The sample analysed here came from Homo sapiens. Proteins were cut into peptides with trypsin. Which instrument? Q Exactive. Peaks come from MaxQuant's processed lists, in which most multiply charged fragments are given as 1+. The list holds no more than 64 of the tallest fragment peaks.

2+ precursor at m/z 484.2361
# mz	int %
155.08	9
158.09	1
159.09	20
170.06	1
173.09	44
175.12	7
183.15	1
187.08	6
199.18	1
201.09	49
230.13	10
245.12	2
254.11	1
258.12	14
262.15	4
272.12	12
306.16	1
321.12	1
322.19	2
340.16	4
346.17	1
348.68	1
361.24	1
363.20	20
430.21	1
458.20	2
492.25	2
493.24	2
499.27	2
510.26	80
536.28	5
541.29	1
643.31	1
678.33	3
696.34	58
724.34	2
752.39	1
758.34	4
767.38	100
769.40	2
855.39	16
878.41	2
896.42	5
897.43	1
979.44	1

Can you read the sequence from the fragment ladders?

Converting the precursor at m/z 484.2361 (2+) to neutral mass gives 966.458 Da.

y ladder as read from the C-terminus, with water plus a proton (19.018) as the base:
y1 175.12: +156.10 = R
y2 262.15: +87.03 = S
y3 363.20: +101.05 = T
y4 510.26: +147.06 = F
y5 696.34: +186.08 = W
y6 767.38: +71.04 = A
y7 896.42: +129.04 = E
Subtract the last y ion from the whole peptide (MH+): 71.04 = A

Series: b; read from: N-terminus; start: a proton (1.007):
b2 201.09: +200.08 = a gap that may be A + E (this step gives no order)
b3 272.12: +71.03 = A
b4 458.20: +186.08 = W

The assignment is AEAWFTSR, and calculation gives its mass as 966.456 Da.

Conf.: 99%
Fragment ions: y1-NH3 at 158.09 | immonium W at 159.09 | a2 at 173.09 | y1 at 175.12 | b2 at 201.09 | int(AW-CO) at 230.13 | y2-NH3 at 245.12 | b3-H2O at 254.11 | int(AW) at 258.12 | y2 at 262.15 | b3 at 272.12 | y5-NH3²⁺ at 340.16 | y3-NH3 at 346.17 | y5²⁺ at 348.68 | y3 at 363.20 | a4 at 430.21 | b4 at 458.20 | y4-H2O at 492.25 | y4-NH3 at 493.24 | y4 at 510.26 | y5-H2O at 678.33 | y5 at 696.34 | y6 at 767.38 | y7-H2O at 878.41 | y7 at 896.42